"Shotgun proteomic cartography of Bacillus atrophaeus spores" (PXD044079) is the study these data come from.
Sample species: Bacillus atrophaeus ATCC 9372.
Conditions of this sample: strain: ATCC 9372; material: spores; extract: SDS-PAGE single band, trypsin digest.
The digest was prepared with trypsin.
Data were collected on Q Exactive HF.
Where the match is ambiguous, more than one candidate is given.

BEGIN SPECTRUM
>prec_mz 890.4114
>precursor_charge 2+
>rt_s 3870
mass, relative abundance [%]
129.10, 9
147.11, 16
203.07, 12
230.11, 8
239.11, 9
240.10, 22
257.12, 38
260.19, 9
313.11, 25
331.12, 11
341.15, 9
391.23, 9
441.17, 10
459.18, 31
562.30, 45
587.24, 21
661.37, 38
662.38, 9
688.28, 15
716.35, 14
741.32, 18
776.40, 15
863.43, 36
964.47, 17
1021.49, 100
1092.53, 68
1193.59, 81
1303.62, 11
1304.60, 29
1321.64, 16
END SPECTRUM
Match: DSQQQTAGTSDVGNMIK
How sure: secure, 99%
Elemental formula: C70H118N22O30S
Precursor mass error: -1.3 ppm
From protein: YhcM (BATR1942_02170, A0ABM5LU36)
Protein positions: 51-67
Order not fixed by the main ion series: D1-S2, G13-N14
Marked peaks:
129.10 y1-H2O
147.11 y1
203.07 b2
230.11 int QT
257.12 int QQ
260.19 y2
313.11 b3-H2O
331.12 b3
391.23 y3
441.17 b4-H2O
459.18 b4
562.30 y5
587.24 b5
661.37 y6
688.28 b6
716.35 y14-H2O 2+
741.32 b7-H2O
776.40 y7
863.43 y8
964.47 y9
1021.49 y10
1092.53 y11
1193.59 y12
1303.62 y13-H2O
1304.60 y13-NH3
1321.64 y13